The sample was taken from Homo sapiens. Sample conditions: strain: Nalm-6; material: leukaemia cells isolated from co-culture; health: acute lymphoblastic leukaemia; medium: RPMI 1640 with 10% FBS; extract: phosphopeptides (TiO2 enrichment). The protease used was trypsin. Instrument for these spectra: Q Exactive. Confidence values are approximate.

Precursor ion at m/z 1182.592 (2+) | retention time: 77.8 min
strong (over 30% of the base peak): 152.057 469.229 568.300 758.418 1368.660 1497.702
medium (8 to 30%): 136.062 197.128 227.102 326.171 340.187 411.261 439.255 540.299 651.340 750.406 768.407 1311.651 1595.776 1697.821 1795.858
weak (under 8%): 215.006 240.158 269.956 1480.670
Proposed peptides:
1. VPEIEVTVEGPNNNNPQTSAVR: 0.90
Modifications: none | Molecular formula: C99H162N30O37 | Calculated mass: 2363.1717 Da | Explained intensity: 79%
Peak annotations: y13 at 1368.660; y14 at 1497.702; b5 at 568.300; y7 at 758.418; internal PEIE at 469.229; y12 at 1311.651; internal PEI at 340.187; y16 at 1697.821; internal PE at 227.102; b3 at 326.171; b4 at 439.255; b7-H2O at 750.406; b7 at 768.407; a4 at 411.261; b2 at 197.128; a5 at 540.299; y14-NH3 at 1480.670